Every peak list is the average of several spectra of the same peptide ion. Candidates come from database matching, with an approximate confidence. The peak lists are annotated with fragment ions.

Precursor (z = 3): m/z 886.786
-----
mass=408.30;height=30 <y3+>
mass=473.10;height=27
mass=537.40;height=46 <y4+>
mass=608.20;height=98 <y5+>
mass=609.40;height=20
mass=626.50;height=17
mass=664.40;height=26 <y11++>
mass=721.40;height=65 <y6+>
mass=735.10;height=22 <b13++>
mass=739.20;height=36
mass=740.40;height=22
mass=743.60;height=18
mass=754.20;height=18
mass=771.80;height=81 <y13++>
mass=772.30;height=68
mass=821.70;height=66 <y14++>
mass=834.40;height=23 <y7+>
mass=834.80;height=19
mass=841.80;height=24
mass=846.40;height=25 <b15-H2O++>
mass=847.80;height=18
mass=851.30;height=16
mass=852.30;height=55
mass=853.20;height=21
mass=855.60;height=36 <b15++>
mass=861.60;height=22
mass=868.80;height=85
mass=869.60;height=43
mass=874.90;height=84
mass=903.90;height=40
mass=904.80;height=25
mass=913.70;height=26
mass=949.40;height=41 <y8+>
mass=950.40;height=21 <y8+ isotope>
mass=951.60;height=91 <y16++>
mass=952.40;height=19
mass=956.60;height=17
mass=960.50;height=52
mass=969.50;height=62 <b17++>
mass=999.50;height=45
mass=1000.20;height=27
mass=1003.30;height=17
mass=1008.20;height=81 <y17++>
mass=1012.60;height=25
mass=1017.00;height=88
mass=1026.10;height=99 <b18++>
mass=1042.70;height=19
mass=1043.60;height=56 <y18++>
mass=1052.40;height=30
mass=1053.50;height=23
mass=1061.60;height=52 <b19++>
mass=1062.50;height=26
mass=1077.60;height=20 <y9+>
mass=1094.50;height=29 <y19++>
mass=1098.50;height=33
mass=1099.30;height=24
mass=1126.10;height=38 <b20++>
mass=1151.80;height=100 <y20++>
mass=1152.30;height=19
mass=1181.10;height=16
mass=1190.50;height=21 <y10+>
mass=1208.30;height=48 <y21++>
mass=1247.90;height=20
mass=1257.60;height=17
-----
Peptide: ENIDTALLFVSQHLQDILAEM[Oxidation]NK
Match probability: 0.99
Other contenders: nothing close
PTMs: oxidation on M21
Calculated monoisotopic mass: 2657.3371 Da
Explained intensity: 51%
Bonds covered: 17 of 22
Source protein: tRNA-specific adenosine deaminase subunit tad2 (tad2, O94642)

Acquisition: The biological source of the sample is Schizosaccharomyces pombe. Which fragmentation method? CID. Fragment m/z values are accurate only to about 0.5.